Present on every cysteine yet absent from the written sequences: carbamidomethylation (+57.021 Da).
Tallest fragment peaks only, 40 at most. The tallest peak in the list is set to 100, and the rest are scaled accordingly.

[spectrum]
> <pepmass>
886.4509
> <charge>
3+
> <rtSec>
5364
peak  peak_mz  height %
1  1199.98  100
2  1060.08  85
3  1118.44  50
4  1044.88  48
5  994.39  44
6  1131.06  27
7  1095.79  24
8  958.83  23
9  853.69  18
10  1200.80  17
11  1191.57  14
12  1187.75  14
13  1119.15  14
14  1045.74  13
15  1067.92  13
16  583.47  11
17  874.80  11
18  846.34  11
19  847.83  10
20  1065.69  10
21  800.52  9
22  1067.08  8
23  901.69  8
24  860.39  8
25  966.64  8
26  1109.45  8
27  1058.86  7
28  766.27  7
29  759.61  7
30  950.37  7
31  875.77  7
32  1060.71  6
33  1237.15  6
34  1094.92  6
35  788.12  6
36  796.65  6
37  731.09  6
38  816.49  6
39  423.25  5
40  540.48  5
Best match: VCYFTANGITHIDYKDTELLKR
Assignment confidence: near certain
Chemical formula: C119H185N31O36S; Error: -0.4 ppm; Matched intensity: 48%; Bond coverage: 11 of 21; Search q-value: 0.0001; Protein match: Small ribosomal subunit protein bS18 (rpsR, A6QE49); Species: Staphylococcus aureus; Neutral mass: 2656.331 Da
Peak labels: b3+ = 423.25, y9++ = 583.47, y6+ = 759.61, y12++ = 766.27, y20+++ = 800.52, y13++ = 816.49, y21+++ = 853.69, y15++ = 901.69, y16++ = 958.83, y17++ = 994.39, y18++ = 1044.88, y19++ = 1118.44, y20++ = 1199.98

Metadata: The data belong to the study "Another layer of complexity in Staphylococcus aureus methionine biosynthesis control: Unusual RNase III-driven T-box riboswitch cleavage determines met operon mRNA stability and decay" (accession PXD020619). Material from Staphylococcus aureus subsp. aureus str. Newman was analysed. Proteolysis was carried out with trypsin. Fragmentation type: CID. Low-resolution MS/MS; allow 0.5 m/z on fragment masses.